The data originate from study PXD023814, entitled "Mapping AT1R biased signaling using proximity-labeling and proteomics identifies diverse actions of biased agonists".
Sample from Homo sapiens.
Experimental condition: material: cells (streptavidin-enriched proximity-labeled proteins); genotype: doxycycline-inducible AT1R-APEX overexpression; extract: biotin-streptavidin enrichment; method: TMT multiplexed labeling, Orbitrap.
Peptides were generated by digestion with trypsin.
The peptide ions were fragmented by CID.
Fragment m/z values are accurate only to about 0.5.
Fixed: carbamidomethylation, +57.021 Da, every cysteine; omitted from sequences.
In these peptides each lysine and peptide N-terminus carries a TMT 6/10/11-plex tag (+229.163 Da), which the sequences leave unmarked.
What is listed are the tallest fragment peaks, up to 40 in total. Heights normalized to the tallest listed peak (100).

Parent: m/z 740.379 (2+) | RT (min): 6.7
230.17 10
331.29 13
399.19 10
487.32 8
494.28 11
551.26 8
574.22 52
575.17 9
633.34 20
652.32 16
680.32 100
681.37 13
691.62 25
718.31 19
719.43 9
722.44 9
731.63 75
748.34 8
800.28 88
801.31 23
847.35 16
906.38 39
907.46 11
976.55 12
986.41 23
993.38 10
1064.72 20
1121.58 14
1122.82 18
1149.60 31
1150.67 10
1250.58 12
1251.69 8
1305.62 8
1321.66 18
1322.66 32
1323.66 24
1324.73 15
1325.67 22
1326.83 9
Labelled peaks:
- 633.34: y3
- 731.63: parent-H2O²⁺
- 748.34: y4
- 847.35: b5
- 976.55: b6
Proposed sequence: QMQDDEQK
Reliability: 90%
Modified residues: only the fixed ones; Elemental formula: C55[13C]8H104N14[15N]2O22S; Theoretical neutral mass: 1478.7441 Da; Matched intensity: 15%; Bond coverage: 3 of 7; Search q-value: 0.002; Protein's organism: Homo sapiens; Observed mass: 1478.743 Da